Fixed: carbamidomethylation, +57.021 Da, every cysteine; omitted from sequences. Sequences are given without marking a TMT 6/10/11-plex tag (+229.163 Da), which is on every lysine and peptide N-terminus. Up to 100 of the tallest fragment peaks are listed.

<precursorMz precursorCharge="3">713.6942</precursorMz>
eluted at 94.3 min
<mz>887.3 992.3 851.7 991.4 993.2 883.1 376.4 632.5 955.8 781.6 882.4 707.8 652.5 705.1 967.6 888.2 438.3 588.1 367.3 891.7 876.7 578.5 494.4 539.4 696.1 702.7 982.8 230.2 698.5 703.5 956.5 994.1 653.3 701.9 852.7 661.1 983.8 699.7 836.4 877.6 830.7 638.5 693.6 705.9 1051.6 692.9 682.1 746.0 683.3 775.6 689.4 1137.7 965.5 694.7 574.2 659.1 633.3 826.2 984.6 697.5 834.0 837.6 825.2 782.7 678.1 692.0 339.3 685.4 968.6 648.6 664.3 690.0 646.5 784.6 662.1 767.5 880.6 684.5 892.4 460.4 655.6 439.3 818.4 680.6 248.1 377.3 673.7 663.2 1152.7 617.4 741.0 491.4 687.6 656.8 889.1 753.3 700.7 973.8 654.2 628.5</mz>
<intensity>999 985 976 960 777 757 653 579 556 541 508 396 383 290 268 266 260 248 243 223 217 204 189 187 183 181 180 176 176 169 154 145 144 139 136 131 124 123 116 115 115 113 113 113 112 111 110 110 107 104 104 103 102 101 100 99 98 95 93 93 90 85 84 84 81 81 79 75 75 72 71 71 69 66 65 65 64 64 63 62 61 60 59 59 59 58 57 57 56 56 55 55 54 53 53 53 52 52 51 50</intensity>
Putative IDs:
1. HAPLVEFEEEESDK, carrying a sodium ion in place of a proton (+21.982 Da) at an undetermined site - high
Protein match: Methylcrotonoyl-CoA carboxylase subunit alpha, mitochondrial (Mccc1, Q99MR8)
Protein positions: 704-717
Measured neutral mass: 2138.061 Da
Fragment ions: {"339.3": "a_1+", "367.3": "b_1+", "376.4": "y_1+", "377.3": "y_1+ isotope", "438.3": "b_2+", "439.3": "b_2+ isotope", "491.4": "y_2+", "578.5": "y_3+", "588.1": "b_8++", "632.5": "y_8++", "648.6": "b_4+", "652.5": "b_9++", "689.4": "y_4-H2O+", "707.8": "parent-H2O+++", "781.6": "b_11++", "825.2": "b_12++", "836.4": "y_5+", "851.7": "y_12++", "876.7": "b_6+", "877.6": "b_6+ isotope", "882.4": "b_13++", "887.3": "y_13++", "965.5": "y_6+"}

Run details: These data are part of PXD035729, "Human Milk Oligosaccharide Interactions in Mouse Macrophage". Derived from Mus musculus. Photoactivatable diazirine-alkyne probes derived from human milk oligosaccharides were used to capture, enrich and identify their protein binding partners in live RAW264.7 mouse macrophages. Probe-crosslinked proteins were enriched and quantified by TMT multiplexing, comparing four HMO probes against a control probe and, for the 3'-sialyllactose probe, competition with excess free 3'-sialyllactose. Sample conditions: strain: RAW 264.7; material: macrophage cells; extract: streptavidin enrichment of probe-crosslinked proteins. Proteins were subjected to digestion with trypsin. Fragmentation = CID. Low-resolution MS/MS; allow 0.5 m/z on fragment masses.